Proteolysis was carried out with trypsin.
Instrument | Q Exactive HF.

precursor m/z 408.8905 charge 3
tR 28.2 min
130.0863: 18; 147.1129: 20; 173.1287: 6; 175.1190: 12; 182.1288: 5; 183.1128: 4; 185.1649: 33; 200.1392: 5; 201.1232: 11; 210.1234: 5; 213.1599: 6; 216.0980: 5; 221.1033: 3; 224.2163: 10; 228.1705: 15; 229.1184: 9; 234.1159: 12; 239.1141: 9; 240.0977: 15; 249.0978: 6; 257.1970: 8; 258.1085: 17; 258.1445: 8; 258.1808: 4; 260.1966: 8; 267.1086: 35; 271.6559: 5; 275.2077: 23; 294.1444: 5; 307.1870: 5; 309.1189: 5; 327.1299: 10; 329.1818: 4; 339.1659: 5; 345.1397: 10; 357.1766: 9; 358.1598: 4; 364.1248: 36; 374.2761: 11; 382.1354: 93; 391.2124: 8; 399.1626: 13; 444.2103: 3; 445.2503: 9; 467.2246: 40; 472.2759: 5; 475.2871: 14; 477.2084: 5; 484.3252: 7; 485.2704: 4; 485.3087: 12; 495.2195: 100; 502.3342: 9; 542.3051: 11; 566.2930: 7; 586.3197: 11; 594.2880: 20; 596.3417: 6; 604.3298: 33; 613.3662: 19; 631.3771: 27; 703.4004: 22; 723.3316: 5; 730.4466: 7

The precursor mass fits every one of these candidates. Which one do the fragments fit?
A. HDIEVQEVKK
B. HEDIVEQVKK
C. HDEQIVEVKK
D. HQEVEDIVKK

B (HEDIVEQVKK). The counts of b and y ions that match are 7 for A, 11 for B, 4 for C and 3 for D.

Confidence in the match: 99%
Fragment assignments:
147.1129 → y1
275.2077 → y2
374.2761 → y3
502.3342 → y4
631.3771 → y5
730.4466 → y6
267.1086 → b2
382.1354 → b3
495.2195 → b4
594.2880 → b5
723.3316 → b6
130.0863 → y1-NH3
257.1970 → y2-H2O
258.1808 → y2-NH3
484.3252 → y4-H2O
485.3087 → y4-NH3
613.3662 → y5-H2O
307.1870 → y5-H2O++
249.0978 → b2-H2O
364.1248 → b3-H2O
477.2084 → b4-H2O
239.1141 → a2
467.2246 → a4
566.2930 → a5
185.1649 → internal IV-CO
201.1232 → internal DI-CO
213.1599 → internal IV
228.1705 → internal VK
229.1184 → internal DI
240.0977 → internal EQ-H2O
258.1085 → internal EQ
339.1659 → internal VEQ-H2O
357.1766 → internal VEQ
358.1598 → internal EDI
485.2704 → internal EQVK